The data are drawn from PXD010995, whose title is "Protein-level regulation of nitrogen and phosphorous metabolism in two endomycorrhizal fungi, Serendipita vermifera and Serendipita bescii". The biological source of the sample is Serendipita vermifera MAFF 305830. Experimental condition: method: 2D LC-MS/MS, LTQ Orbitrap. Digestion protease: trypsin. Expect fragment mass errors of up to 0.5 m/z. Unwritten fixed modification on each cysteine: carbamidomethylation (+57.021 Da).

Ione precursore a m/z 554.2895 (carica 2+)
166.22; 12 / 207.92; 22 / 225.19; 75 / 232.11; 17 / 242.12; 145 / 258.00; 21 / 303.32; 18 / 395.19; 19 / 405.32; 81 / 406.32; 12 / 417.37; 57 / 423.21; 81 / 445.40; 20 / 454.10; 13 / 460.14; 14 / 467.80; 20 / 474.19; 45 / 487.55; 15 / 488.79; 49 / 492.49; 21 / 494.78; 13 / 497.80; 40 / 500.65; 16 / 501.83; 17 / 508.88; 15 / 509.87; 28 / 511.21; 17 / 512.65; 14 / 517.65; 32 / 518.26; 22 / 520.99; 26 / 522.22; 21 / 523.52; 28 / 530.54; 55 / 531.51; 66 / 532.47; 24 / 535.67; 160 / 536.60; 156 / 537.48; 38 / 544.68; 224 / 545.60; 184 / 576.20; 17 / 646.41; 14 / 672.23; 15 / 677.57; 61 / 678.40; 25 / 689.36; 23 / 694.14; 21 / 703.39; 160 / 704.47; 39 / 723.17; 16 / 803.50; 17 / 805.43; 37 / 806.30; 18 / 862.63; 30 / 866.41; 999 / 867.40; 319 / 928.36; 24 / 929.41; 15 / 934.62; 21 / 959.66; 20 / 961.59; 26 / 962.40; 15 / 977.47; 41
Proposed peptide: IQYGGDEVVK, almost certain, 99%
Monoisotopic mass: 1106.5608 Da
Mass error: +3.3 ppm
Explained intensity: 51%
Cleavages seen: 5 of 9
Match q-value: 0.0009
Species: Serendipita vermifera
Measured neutral mass: 1106.564 Da
Order not shown by the fragments: G4-D6, E7-V9
Peak identities:
- 474.19: y4
- 703.39: y7
- 866.41: y8
- 497.80: y9^2
- 242.12: b2
- 405.32: b3
- 961.59: b9
- 977.47: y9-NH3
- 225.19: b2-NH3
- 445.40: b4-NH3
- 406.32: b3 iso1
- 704.47: y7 iso1
- 867.40: y8 iso1
- 962.40: b9 iso1